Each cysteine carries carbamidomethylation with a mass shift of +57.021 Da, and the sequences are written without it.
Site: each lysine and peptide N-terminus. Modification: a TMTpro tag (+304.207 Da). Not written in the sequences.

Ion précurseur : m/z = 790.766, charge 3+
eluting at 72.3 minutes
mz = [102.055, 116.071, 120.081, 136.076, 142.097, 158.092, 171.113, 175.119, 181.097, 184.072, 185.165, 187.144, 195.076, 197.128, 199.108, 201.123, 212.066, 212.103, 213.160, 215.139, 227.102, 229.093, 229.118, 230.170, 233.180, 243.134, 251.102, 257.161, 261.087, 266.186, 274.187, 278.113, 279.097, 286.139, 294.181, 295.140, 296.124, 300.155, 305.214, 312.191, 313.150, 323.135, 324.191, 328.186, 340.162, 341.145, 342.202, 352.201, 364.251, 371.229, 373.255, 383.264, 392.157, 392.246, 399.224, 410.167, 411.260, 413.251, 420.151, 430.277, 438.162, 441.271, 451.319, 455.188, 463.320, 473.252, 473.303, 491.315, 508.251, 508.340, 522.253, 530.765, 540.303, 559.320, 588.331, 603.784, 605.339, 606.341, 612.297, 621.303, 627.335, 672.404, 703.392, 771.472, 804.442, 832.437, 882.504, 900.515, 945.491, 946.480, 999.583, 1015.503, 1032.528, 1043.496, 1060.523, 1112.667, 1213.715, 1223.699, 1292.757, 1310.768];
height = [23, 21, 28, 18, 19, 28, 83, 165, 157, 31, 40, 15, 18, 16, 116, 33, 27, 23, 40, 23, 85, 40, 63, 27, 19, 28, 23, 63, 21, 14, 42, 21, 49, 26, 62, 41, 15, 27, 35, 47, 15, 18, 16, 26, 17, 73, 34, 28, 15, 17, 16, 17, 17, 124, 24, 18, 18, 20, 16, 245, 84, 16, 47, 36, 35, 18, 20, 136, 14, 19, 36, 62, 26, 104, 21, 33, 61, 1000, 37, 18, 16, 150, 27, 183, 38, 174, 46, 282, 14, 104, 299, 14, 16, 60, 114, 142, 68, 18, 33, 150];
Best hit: SVDPENNPTLVEVLEGVVR
Probability correct: 0.99
Formula: C97[13C]7H173N25[15N]2O35
Monoisotopic mass: 2369.2763 Da
Bonds covered: 18 of 18
From protein: Transportin-3 (TNPO3, Q9Y5L0)
Location: 450-468
Residues whose order the peaks leave open: none
Peak annotations: 606.341 b3 | 999.583 y9 | 900.515 y8 | 430.277 y4 | 771.472 y7 | 832.437 b5 | 175.119 y1 | 181.097 int(PT-18) | 672.404 y6 | 1310.768 y12 | 1112.667 y10 | 491.315 b2 | 392.246 b1 | 199.108 int(PT) | 1060.523 b7 | 559.320 y5 | 946.480 b6 | 227.102 int(PE) | 171.113 int(PT-28) | 341.145 int(PEN) | 1213.715 y11 | 229.118 int(VE) | 257.161 y2-17 | 294.181 int(PTL-18) | 1043.496 b7-17 | 312.191 int(PTL) | 882.504 y8-18 | 274.187 y2 | 295.140 int(NPT-18) | 229.093 int(NN) | 213.160 int(LV) | 185.165 int(LV-28) | 804.442 a5 | 455.188 int(PENN) | 305.214 cleaved tag | 463.320 a2 | 342.202 int(LVE) | 201.123 int(VE-28) | 1292.757 y12-18 | 158.092 y1-17 | 243.134 int(LE) | 300.155 int(LEG) | 703.392 b4 | 286.139 int(EGV) | 540.303 int(PTLVE) | 328.186 int(VEV) | 399.224 int(VLEG) | 102.055 Imm-E | 212.103 int(NP) | 215.139 int(TL) | 588.331 b3-18 | 473.303 b2-18 | 413.251 y4-17 | 323.135 int(PEN-18) | 411.260 int(PTLV) | 373.255 y3 | 1032.528 a7 | 197.128 int(TL-18) | 441.271 int(LVEV) | 324.191 int(LVE-18) | 364.251 a1 | 187.144 int(TL-28) | 313.150 int(NPT)

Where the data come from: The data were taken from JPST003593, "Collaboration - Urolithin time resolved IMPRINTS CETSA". Species of origin: Homo sapiens. Sample details: strain: HEK293; material: cells; fraction: 8. For digestion, trypsin was used. Fragmentation by HCD; spectra measured on Q Exactive.